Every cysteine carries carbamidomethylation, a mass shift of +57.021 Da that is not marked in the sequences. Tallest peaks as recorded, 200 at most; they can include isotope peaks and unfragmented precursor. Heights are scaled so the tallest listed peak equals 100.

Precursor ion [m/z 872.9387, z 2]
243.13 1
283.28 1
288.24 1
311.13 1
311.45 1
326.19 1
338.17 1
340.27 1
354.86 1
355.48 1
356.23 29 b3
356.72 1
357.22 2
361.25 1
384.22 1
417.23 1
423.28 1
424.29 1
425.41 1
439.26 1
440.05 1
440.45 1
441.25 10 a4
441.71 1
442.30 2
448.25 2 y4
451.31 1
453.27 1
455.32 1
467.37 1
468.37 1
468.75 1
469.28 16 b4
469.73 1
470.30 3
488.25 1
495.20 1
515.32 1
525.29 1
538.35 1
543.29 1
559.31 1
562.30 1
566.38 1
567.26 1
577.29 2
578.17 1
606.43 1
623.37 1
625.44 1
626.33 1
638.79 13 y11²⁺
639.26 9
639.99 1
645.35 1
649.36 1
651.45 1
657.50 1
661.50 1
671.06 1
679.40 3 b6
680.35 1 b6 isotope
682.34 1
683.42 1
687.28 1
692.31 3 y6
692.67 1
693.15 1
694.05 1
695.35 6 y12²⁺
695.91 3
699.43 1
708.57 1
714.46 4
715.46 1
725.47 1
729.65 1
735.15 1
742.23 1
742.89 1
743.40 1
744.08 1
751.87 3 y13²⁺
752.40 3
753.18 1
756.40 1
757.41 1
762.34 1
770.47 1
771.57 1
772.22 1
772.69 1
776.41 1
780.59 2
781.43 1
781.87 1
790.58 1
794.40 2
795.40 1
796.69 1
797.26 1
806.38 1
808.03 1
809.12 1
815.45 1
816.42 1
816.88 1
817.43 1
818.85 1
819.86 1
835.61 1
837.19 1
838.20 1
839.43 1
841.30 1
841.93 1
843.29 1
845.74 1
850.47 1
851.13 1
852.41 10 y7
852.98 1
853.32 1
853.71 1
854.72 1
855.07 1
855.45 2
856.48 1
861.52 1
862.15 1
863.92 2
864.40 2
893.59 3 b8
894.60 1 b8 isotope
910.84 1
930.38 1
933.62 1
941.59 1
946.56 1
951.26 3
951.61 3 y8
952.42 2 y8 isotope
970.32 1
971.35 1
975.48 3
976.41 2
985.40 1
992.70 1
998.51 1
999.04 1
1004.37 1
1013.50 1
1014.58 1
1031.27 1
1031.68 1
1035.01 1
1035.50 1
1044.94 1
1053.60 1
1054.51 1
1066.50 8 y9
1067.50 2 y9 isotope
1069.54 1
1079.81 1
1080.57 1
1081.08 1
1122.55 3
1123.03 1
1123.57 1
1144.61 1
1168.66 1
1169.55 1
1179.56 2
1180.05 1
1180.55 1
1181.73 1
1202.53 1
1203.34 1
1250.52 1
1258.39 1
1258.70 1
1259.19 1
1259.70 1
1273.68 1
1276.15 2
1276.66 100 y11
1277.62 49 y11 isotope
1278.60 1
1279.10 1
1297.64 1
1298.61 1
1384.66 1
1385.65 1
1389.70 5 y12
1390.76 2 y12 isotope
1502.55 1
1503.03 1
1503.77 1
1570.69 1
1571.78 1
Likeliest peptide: IELLPLDVCDESSVR, 99%
Modifications: only the fixed ones; Formula: C74H125N19O27S; Calculated mass: 1743.8713 Da; Precursor mass error: -4.8 ppm; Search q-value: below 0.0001; Protein's organism: Prymnesium parvum; Observed mass: 1743.863 Da; Order taken from the database: I1-E2, P5-L6, D10-E11, S12-R15

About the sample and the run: The origin of the sample is Prymnesium parvum. Conditions of this sample: strain: 12B1; material: lyophilized cell pellet; extract: tryptic peptides (urea/SDS lysate). Cleaved with trypsin. The fragmentation method was CID, and the measurements were made on Orbitrap Fusion. MS2 resolution: low (0.5 m/z tolerance).